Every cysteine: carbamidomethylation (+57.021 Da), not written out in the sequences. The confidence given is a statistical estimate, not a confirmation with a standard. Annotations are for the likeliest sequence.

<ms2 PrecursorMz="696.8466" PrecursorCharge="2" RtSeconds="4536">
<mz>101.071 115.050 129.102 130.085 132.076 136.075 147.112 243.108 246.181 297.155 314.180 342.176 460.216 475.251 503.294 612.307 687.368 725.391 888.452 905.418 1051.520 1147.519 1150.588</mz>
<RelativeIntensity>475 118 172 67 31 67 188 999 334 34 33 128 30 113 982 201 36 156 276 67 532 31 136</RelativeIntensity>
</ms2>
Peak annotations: [(147.112, "y1 +K"), (246.181, "y2 +V"), (475.251, "y4 +ND"), (612.307, "y5 +H"), (725.391, "y6 +L"), (888.452, "y7 +Y"), (1051.520, "y8 +Y"), (1150.588, "y9 +V"), (115.050, "b2 +GG"), (243.108, "b3 +Q"), (342.176, "b4 +V"), (1147.519, "b10"), (129.102, "y1-H2O"), (130.085, "y1-NH3"), (314.180, "a4"), (101.071, "immonium Q"), (136.075, "immonium Y")]
Top candidate: GGQVYYLHNDVK
P(correct): 99%
Other contenders: none
Modified residues: none; Formula: C63H93N17O19; Calculated mass: 1391.6834 Da; Mass error: -3.4 ppm; Share of listed intensity explained: 77%; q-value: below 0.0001; From protein: Transcription-repair-coupling factor (mfd, Q88KZ1); Protein's organism: Pseudomonas putida; Measured neutral mass: 1391.679 Da

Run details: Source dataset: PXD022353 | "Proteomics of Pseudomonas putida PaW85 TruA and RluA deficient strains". This one is from Pseudomonas putida KT2440. Conditions of this sample: strain: PaW85 (KT2440 isogenic); material: whole cells; genotype: rluA deletion; medium: M9 glucose + casamino acids; time: mid-log phase. Peptides were generated by digestion with trypsin. Instrument: LTQ Orbitrap XL.